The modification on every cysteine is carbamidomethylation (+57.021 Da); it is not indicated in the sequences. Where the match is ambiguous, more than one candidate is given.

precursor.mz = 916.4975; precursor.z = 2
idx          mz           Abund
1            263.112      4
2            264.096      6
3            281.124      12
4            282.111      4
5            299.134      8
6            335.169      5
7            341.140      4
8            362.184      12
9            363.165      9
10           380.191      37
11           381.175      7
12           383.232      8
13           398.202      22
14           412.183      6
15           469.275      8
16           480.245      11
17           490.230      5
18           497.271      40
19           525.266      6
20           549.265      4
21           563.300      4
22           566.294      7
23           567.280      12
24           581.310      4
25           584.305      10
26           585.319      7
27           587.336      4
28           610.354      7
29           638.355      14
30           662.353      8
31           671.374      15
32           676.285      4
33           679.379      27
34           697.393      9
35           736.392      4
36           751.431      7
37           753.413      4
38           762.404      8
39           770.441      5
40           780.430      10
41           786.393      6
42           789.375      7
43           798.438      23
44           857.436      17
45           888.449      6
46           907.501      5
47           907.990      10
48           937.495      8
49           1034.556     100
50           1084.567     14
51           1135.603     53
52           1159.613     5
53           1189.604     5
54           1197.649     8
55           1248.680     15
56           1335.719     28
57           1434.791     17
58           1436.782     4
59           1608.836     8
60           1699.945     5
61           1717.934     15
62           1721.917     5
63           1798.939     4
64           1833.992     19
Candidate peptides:
#1 NPSVVSLTPSTFNELVK	very strong, 99%
Modifications: none
Bonds covered: 8 of 16
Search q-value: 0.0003
Observed mass: 1830.980 Da
Peak assignments:
937.50: y8
1034.56: y9
1135.60: y10
1248.68: y11
1335.72: y12
1434.79: y13
1717.93: y16
299.13: b3
398.20: b4
497.27: b5
584.31: b6
697.39: b7
798.44: b8
585.32: y5-NH3
1699.95: y16-H2O
281.12: b3-H2O
282.11: b3-NH3
380.19: b4-H2O
381.18: b4-NH3
480.25: b5-NH3
566.29: b6-H2O
567.28: b6-NH3
679.38: b7-H2O
780.43: b8-H2O
469.28: a5
770.44: a8
907.50: parent-H2O++
907.99: parent-NH3++
363.17: internal-TFN
383.23: internal-PSVV

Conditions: Species of origin: Mus musculus. The sample: material: sperm from caudal epididymis; time: 8 weeks old; multiplexed genotypes: Tmem232 knockout and wild type. Proteins were cut into peptides with trypsin. Data acquired on timsTOF Pro. Peaks come from MaxQuant's processed lists, in which most multiply charged fragments are given as 1+.